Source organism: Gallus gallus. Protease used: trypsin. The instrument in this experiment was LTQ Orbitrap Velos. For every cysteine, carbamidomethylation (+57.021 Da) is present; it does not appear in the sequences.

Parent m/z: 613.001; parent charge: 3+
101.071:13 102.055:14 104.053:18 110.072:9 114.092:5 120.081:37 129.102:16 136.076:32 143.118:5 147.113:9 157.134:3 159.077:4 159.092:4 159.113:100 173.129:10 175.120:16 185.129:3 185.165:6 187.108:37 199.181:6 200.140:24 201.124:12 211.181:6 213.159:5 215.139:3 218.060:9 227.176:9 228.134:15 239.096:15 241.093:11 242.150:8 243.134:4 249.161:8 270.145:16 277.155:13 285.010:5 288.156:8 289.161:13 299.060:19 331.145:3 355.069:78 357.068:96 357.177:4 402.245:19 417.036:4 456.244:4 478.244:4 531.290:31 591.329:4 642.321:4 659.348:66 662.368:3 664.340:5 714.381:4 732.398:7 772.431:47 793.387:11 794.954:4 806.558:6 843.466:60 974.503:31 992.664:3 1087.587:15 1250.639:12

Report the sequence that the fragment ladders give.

From precursor m/z 613.001 and charge 3+, the neutral mass comes to 1835.981 Da.

y ions in order from the C-terminus, measured from water plus a proton (19.018):
y1 175.120: +156.102 = R
y2 289.161: +114.041 = N
y3 402.245: +113.084 = L/I
y4 531.290: +129.045 = E
y5 659.348: +128.058 = Q
y6 772.431: +113.083 = L/I
y7 843.466: +71.035 = A
y8 974.503: +131.037 = M
y9 1087.587: +113.084 = L/I
y10 1250.639: +163.052 = Y
Subtracting the last y ion from MH+: 586.35 = a gap, not read here

So far the sequence reads <gap 586.35>YLMALQELNR, with masses in place of the unread parts. I and L are not distinguished.

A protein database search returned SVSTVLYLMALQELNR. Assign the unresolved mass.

The gap of 586.35 is SVSTVL, calculated 586.333.
The peptide's calculated mass is 1835.982 Da.

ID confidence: 90%
Alternative assignments: SVTSVLYLMALQELNR 10%
Peaks accounted for for the first candidate: 175.120 = y1, 289.161 = y2, 402.245 = y3, 531.290 = y4, 659.348 = y5, 772.431 = y6, 843.466 = y7, 974.503 = y8, 1087.587 = y9, 1250.639 = y10, 187.108 = b2, 642.321 = y5-NH3, 357.177 = b4-H2O, 456.244 = b5-H2O, 732.398 = b7-H2O, 159.113 = a2, 157.134 = internal AL-CO, 173.129 = internal TV-CO, 185.129 = internal AL, 185.165 = internal VL-CO, 200.140 = internal LN-CO, 201.124 = internal TV, 213.159 = internal VL, 215.139 = internal EL-CO, 228.134 = internal LN, 242.150 = internal LQ, 243.134 = internal EL, 249.161 = internal LY-CO, 270.145 = internal VST-H2O, 277.155 = internal LY, 288.156 = internal VST, 101.071 = Q immonium, 102.055 = E immonium, 104.053 = M immonium, 136.076 = Y immonium